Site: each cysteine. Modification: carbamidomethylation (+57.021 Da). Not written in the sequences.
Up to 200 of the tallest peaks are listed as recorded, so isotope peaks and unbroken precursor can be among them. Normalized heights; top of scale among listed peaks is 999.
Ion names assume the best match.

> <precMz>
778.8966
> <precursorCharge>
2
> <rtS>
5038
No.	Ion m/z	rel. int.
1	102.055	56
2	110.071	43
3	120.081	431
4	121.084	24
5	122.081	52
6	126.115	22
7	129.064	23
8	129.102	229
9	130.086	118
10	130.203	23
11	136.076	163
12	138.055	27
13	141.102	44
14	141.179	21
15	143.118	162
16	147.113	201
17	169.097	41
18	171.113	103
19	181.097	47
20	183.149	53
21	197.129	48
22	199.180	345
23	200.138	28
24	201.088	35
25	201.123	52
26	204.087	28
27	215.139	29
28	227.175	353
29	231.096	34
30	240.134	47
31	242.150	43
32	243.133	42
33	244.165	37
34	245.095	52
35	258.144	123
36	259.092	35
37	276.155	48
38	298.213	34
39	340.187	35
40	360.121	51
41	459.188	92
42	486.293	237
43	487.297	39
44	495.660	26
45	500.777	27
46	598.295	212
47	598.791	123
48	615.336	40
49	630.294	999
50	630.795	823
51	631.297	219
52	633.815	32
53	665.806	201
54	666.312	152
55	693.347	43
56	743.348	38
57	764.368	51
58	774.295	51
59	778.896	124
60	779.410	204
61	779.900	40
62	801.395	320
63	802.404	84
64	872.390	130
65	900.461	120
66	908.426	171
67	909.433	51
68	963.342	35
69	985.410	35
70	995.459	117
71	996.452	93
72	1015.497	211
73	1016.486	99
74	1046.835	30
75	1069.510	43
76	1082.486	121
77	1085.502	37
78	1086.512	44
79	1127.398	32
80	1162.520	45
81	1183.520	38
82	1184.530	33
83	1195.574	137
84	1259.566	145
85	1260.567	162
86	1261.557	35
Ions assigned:
147.11,y1
276.16,y2
486.29,y4
615.34,y5
801.40,y7
900.46,y8
1015.50,y9
1162.52,y10
1259.57,y11
630.29,y11++
665.81,y12++
227.18,b2
298.21,b3
129.10,y1-H2O
130.09,y1-NH3
258.14,y2-H2O
598.30,y11-CH4SO++
633.82,y12-CH4SO++
199.18,a2
778.90,parent++
141.10,int AP-CO
169.10,int AP
215.14,int LE-CO
231.10,int EE-CO
243.13,int LE
245.10,int PM[Oxidation]
259.09,int EE
340.19,int EPL
360.12,int PM[Oxidation]D
459.19,int PM[Oxidation]DV
102.06,imm(E)
487.30,y4 M+1
598.79,y11-CH4SO++ M+1
630.80,y11++ M+1
631.30,y11++ M+2
666.31,y12++ M+1
802.40,y7 M+1
1260.57,y11 M+1
Call: LLAPM[Oxidation]DVGEEPLEK
Match probability: 0.99
Molecular formula: C68H113N15O24S | Theoretical neutral mass: 1555.7804 Da | Precursor mass error: -1.1 ppm | Intensity explained: 66% | From protein: Ectonucleotide pyrophosphatase/phosphodiesterase family member 1 (ENPP1, P22413) | Taxon: Homo sapiens | Precursor neutral mass: 1555.779 Da

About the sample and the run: Sampled organism(s): Homo sapiens. Ions fragmented via HCD.